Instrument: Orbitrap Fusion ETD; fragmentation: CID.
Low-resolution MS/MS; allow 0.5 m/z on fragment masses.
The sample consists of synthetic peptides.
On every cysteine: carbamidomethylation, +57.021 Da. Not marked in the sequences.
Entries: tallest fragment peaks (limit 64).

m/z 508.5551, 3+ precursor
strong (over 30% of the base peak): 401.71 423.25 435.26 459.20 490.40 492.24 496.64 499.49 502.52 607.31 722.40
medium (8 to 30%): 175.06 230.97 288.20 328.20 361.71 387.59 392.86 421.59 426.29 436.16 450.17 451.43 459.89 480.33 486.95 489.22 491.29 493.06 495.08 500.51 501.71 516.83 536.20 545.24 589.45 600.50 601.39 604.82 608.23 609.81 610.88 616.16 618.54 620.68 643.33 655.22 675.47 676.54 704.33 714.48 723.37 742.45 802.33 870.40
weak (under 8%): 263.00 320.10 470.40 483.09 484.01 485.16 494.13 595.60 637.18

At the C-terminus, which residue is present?
Arginine, i.e. R.

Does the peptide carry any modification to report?
None to report.

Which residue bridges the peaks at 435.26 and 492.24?
Difference 56.98, in line with glycine (G) (residue mass 57.02).

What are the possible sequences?
GNHSSGDFDDGFLR
Match confidence: high

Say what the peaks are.
175.06 (y1), 288.20 (y2), 328.20 (b7^2), 361.71 (y6^2), 401.71 (b8^2), 435.26 (y3), 436.16 (y3 isotope), 450.17 (b9-H2O^2), 459.20 (b9^2), 483.09 (b5), 492.24 (y4), 493.06 (y4 isotope), 502.52 (precursor-H2O^3), 516.83 (b10^2), 536.20 (b11-H2O^2), 545.24 (b11^2), 607.31 (y5), 637.18 (b7-H2O), 655.22 (b7), 675.47 (b13^2), 704.33 (y6-H2O), 722.40 (y6), 723.37 (y6 isotope), 802.33 (b8)